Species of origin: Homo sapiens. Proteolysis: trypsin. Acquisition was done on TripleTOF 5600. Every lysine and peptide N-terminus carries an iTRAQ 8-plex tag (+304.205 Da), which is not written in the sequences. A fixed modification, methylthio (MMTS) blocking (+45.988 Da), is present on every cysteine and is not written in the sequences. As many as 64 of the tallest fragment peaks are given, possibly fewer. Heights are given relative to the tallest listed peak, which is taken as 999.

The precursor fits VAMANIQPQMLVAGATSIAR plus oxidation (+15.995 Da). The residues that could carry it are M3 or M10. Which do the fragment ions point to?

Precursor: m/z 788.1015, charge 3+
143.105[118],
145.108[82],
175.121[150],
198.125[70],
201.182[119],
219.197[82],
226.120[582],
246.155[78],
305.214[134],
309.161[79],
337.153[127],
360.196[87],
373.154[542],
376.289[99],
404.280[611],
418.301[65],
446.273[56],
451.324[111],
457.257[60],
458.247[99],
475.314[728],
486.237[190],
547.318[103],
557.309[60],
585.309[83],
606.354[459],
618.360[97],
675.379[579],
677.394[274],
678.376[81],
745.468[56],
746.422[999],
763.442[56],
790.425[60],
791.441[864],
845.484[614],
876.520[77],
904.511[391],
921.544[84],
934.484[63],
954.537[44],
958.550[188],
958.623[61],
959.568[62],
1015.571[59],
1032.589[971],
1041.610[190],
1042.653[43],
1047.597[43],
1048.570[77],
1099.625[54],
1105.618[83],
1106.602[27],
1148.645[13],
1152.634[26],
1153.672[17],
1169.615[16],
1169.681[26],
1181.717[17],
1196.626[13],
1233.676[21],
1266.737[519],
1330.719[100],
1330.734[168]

ion(s): b3 at 606.354, b5 at 791.441 and b7 at 1032.589 | fits: M10 | does not fit: M3. Localized to M10: VAMANIQPQM(ox)LVAGATSIAR.

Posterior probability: 99%
Ions assigned: 175.121 -> y1 | 198.125 -> internal QP-CO | 226.120 -> internal QP | 246.155 -> y2 | 305.214 -> intact tag | 360.196 -> internal M(ox)LV | 373.154 -> internal PQM(ox) | 376.289 -> a1 | 404.280 -> b1 | 446.273 -> y4 | 475.314 -> b2 | 486.237 -> internal PQM(ox)L | 547.318 -> y5 | 585.309 -> internal PQM(ox)LV | 606.354 -> b3 | 618.360 -> y6 | 675.379 -> y7 | 677.394 -> b4 | 746.422 -> y8 | 763.442 -> a5 | 791.441 -> b5 | 845.484 -> y9 | 904.511 -> b6 | 958.550 -> y10 | 1015.571 -> b7-NH3 | 1032.589 -> b7 | 1041.610 -> y11-CH4SO | 1105.618 -> y11 | 1233.676 -> y12 | 1330.719 -> y13